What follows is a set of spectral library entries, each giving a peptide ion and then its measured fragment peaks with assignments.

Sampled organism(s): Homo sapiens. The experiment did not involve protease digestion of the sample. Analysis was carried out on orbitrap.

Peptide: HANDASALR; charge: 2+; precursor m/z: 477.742
70.066	70	?
72.046	18	?
72.081	40	?
74.061	80	?
83.061	20	?
84.045	25	?
84.081	34	?
86.097	67	Imm-L/I
101.072	17	?
102.056	15	?
104.053	73	?
104.071	15	?
110.072	999	Imm-H
112.087	24	Imm-R-NH3
116.071	24	?
129.103	67	?
136.076	13	?
136.088	19	?
138.067	60	?
145.097	40	?
147.113	15	?
159.077	17	int(AS)
159.113	17	?
164.082	22	?
171.114	24	?
173.092	38	?
175.119	188	y1
181.109	267	a2
185.092	33	?
187.108	27	?
189.087	22	?
192.077	15	?
199.145	19	?
201.124	17	?
208.120	36	?
209.104	537	b2
258.139	16	?
261.156	15	?
271.177	21	y2-NH3
276.075	22	?
286.122	22	?
301.113	13	int(AND)
305.135	70	b3-H2O
315.178	38	?
376.153	17	?
438.174	64	b4
446.275	35	y4
459.177	18	?
469.232	36	prec-NH3++
517.310	295	y5
578.288	59	?
632.336	110	y6
649.339	39	?
650.332	92	?
667.277	35	b7
729.354	69	y7-NH3
746.379	651	y7
780.371	41	b8
782.367	33	?
800.386	19	y8-NH3
817.418	685	y8
828.385	43	?
919.449	73	?
936.472	220	?
Estimated probability: 99%